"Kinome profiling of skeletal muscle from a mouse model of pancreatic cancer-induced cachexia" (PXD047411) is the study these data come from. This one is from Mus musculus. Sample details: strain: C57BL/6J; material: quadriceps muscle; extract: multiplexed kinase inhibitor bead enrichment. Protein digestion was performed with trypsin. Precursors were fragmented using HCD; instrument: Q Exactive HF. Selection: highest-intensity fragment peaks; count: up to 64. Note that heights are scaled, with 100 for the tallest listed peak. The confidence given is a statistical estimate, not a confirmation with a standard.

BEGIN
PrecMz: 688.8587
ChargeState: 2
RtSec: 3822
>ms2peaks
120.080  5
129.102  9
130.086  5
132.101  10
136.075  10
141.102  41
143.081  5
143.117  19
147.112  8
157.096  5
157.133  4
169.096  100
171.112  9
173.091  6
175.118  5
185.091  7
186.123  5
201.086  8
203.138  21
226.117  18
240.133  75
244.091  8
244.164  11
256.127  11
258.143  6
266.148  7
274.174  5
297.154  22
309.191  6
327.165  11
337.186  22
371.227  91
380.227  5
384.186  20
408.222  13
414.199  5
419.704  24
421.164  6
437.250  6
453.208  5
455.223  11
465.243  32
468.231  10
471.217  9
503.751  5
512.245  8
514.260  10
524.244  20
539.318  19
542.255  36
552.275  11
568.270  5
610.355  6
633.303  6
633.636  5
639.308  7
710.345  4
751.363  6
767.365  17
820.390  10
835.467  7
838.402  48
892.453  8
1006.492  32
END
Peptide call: SPAASGAPQAPAPAAL [99%]
PTMs: none | Chemical formula: C60H97N17O20 | Theoretical neutral mass: 1375.7096 Da | Mass error: -4.9 ppm | Intensity explained: 62% | Bond coverage: 13 of 15 | Precursor neutral mass: 1375.703 Da | Order taken from the database: S1-P2, P11-A12
Identified fragments: 132.101 -> y1 | 157.096 -> a2 | 185.091 -> b2 | 203.138 -> y2 | 226.117 -> GAP internal | 240.133 -> PAA internal | 256.127 -> b3 | 266.148 -> PAP internal | 274.174 -> y3 | 297.154 -> APQ internal | 327.165 -> b4 | 337.186 -> APAP internal | 371.227 -> y4 | 384.186 -> PAASG internal | 408.222 -> PAPAA internal | 414.199 -> b5 | 453.208 -> b6-H2O | 455.223 -> PAASGA internal | 465.243 -> PQAPA internal | 471.217 -> b6 | 514.260 -> a7 | 524.244 -> b7-H2O | 539.318 -> y6 | 542.255 -> b7 | 610.355 -> y7 | 639.308 -> b8 | 767.365 -> b9 | 820.390 -> b10-H2O | 835.467 -> y9 | 838.402 -> b10 | 1006.492 -> b12